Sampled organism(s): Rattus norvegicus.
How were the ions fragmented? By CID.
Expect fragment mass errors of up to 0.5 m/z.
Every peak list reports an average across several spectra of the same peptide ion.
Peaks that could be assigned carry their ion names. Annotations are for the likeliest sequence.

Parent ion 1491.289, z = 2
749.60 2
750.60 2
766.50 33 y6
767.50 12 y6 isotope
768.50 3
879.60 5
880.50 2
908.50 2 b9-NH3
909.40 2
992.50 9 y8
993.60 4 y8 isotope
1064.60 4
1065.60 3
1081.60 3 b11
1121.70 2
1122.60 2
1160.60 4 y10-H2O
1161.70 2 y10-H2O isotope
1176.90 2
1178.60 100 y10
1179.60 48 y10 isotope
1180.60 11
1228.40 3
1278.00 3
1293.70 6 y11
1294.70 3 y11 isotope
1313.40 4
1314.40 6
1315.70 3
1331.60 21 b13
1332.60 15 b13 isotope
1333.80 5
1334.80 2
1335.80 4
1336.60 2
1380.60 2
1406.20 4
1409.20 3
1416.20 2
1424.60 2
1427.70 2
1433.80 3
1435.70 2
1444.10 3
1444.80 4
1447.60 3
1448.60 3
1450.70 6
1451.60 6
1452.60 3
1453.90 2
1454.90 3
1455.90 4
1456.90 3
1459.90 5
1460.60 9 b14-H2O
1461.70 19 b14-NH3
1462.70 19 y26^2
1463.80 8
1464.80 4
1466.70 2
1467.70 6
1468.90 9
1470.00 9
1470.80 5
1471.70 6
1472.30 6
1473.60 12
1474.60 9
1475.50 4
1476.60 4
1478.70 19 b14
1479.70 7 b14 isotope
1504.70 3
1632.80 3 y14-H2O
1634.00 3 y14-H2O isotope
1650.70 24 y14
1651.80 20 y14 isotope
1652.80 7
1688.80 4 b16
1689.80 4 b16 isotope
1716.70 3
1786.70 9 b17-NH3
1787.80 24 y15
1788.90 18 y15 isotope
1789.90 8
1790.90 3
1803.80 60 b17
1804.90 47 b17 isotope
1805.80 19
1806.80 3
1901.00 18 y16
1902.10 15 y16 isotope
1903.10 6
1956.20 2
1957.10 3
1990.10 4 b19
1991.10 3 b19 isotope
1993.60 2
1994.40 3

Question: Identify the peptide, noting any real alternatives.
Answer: {"GLWAVVNNAGVLHFPIDGELIPMTVYR": "99%"}

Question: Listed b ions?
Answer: b11, b13, b14, b16, b17 and b19.

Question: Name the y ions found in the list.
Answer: y6, y8, y10, y11, y14, y15, y16 and y26.

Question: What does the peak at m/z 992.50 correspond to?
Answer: The peak at m/z 992.50 is assigned to y8, which represents the last 8 residues (LIPMTVYR), charge 1+.